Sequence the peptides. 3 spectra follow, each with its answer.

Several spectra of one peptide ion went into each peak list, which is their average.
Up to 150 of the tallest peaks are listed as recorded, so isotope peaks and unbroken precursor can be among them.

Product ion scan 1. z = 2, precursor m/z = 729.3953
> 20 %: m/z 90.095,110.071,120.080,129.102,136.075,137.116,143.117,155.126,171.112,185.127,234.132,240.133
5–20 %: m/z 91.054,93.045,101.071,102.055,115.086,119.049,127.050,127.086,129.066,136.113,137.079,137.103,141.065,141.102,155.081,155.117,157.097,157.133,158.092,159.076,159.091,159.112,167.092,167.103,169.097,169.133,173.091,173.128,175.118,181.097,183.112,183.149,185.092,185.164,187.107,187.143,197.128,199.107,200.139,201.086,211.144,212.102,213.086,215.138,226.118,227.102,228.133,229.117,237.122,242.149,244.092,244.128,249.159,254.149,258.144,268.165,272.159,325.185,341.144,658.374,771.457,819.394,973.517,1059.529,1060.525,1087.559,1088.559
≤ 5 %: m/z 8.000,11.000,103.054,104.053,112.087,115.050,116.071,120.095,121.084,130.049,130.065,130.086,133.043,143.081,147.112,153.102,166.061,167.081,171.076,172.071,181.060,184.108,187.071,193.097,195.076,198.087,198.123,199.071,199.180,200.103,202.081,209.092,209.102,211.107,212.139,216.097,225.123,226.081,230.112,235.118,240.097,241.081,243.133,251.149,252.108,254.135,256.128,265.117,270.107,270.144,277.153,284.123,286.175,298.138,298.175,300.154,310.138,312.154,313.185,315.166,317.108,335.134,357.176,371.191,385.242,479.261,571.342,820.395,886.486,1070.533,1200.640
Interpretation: GTVLNSDISSVISR(+10)
Confidence in the match: fairly high, 90%
Assigned peaks: 185.127 is y1, 272.159 is y2, 385.242 is y3, 571.342 is y5, 658.374 is y6, 771.457 is y7, 886.486 is y8, 973.517 is y9, 1087.559 is y10, 1200.640 is y11, 159.076 is b2, 258.144 is b3, 254.149 is y2-H2O, 1070.533 is y10-NH3, 141.065 is b2-H2O, 240.133 is b3-H2O, 1088.559 is y10+i

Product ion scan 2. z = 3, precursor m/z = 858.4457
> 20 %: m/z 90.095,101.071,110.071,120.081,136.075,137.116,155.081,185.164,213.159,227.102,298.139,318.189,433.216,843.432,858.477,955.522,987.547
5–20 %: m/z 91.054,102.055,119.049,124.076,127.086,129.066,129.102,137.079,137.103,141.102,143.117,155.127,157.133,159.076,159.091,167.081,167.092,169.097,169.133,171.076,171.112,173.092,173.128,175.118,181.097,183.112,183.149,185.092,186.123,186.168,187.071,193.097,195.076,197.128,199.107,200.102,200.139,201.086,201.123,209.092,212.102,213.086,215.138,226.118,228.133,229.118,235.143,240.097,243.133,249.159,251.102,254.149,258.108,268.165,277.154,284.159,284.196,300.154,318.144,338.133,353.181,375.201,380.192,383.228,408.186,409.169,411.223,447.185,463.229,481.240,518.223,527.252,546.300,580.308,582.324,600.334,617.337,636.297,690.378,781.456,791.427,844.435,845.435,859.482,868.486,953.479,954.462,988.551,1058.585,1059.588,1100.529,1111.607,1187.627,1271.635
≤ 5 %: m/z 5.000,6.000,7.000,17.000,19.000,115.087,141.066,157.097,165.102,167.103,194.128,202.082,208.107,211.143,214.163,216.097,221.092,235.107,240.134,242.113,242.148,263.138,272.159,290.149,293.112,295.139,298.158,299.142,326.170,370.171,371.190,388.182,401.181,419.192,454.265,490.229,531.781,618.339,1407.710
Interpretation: VIASTQPAQTTVYLEQPEAIDYK(+8)
Confidence in the match: fairly high, 90%
Assigned peaks: 155.127 is y1, 318.189 is y2, 433.216 is y3, 546.300 is y4, 617.337 is y5, 843.432 is y7, 1100.529 is y9, 213.159 is b2, 284.196 is b3, 600.334 is b6, 137.116 is y1-H2O, 208.107 is y3-H2O^2, 953.479 is y8-H2O, 954.462 is y8-NH3, 454.265 is b5-H2O, 582.324 is b6-H2O, 185.164 is a2, 254.149 is internal IAS-H2O, 272.159 is internal IAS, 298.139 is internal PEA, 300.154 is internal AID, 353.181 is internal LEQ-H2O, 371.190 is internal LEQ, 388.182 is internal ASTQ, 411.223 is internal PEAI, 101.071 is imm. Q, 102.055 is imm. E, 136.075 is imm. Y, 137.079 is imm. Y+i, 186.168 is a2+i, 214.163 is b2+i, 299.142 is internal PEA+i, 618.339 is y5+i, 844.435 is y7+i, 845.435 is y7+2i

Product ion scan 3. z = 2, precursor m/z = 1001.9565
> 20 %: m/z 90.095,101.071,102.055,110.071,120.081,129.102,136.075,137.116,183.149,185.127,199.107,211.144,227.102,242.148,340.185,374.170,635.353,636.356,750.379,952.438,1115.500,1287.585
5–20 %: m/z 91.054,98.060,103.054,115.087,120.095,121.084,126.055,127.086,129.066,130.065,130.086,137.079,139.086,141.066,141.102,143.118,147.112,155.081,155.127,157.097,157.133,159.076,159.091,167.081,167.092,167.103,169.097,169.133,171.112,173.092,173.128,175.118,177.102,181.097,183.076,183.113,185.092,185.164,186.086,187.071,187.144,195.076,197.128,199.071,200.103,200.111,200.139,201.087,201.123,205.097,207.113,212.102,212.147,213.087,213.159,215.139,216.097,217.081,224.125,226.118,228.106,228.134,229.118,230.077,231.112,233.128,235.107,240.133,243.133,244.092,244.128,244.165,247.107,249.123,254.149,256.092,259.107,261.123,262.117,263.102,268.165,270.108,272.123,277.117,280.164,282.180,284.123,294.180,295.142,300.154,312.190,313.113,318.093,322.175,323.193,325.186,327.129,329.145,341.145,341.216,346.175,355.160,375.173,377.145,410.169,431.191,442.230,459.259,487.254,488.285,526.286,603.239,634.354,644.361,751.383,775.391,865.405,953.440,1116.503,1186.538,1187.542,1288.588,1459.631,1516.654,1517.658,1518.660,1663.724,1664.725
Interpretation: LPEFGGDTAYSDDFFVGR(+10)
Confidence in the match: high, 99%
Assigned peaks: 185.127 is y1, 242.148 is y2, 341.216 is y3, 488.285 is y4, 635.353 is y5, 750.379 is y6, 865.405 is y7, 952.438 is y8, 1115.500 is y9, 1186.538 is y10, 1287.585 is y11, 1459.631 is y13, 1516.654 is y14, 1663.724 is y15, 211.144 is b2, 340.185 is b3, 487.254 is b4, 322.175 is b3-H2O, 183.149 is a2, 312.190 is a3, 459.259 is a4, 230.077 is internal GGD, 262.117 is internal FGG, 318.093 is internal SDD, 374.170 is internal PEF, 377.145 is internal FGGD, 410.169 is internal DFF, 431.191 is internal PEFG, 603.239 is internal PEFGGD, 102.055 is imm. E, 120.081 is imm. F, 136.075 is imm. Y, 121.084 is imm. F+i, 137.079 is imm. Y+i, 212.147 is b2+i, 375.173 is internal PEF+i, 636.356 is y5+i, 751.383 is y6+i, 953.440 is y8+i, 1116.503 is y9+i, 1187.542 is y10+i, 1288.588 is y11+i, 1517.658 is y14+i, 1518.660 is y14+2i, 1664.725 is y15+i

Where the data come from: Organism of origin: Escherichia coli. Dissociation method: HCD.